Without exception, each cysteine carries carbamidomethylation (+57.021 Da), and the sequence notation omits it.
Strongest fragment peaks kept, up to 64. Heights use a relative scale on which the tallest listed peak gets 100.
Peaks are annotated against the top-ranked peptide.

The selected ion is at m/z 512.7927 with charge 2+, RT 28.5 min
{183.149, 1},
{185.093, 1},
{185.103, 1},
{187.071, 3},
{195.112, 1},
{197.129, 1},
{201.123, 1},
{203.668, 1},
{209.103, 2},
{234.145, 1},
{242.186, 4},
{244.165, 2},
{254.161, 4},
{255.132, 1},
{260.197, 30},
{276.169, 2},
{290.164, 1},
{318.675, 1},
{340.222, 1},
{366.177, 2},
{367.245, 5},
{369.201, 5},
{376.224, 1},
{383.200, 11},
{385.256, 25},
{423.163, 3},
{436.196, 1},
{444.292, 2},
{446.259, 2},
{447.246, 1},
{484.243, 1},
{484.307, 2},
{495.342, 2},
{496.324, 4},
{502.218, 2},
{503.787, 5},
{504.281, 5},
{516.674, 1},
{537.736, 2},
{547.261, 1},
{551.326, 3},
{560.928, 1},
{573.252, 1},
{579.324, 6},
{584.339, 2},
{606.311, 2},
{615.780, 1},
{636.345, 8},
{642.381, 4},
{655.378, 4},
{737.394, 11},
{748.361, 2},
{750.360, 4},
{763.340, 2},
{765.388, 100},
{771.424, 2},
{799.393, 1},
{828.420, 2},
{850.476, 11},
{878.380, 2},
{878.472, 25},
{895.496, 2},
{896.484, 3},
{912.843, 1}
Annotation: int(GE) = 187.07 | int(PV) = 197.13 | y2-H2O = 242.19 | b2 = 254.16 | y2 = 260.20 | b5++ = 290.16 | b6++ = 318.68 | b3-NH3 = 366.18 | b3 = 383.20 | y4 = 446.26 | parent-H2O++ = 503.79 | parent-NH3++ = 504.28 | a5 = 551.33 | b5 = 579.32 | b6 = 636.35 | y6 = 642.38 | a7 = 737.39 | b7-NH3 = 748.36 | b7 = 765.39 | y7 = 771.42 | a8 = 850.48 | b8 = 878.47
Candidates:
1. PREPVGEIK (firm, 99%)
PTMs: none | Molecular formula: C45H77N13O14 | Mass error: -0.4 ppm | Matched intensity: 69% | Cleavages seen: 6 of 8 | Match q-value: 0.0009 | Taxon: Chaetomium thermophilum | Order not shown by the fragments: P1-R2, P4-V5

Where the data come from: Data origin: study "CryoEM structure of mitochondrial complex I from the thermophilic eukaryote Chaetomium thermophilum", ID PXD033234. Material from Thermochaetoides thermophila was analysed. Digestion enzyme: trypsin. Acquisition: HCD on Orbitrap Fusion Lumos.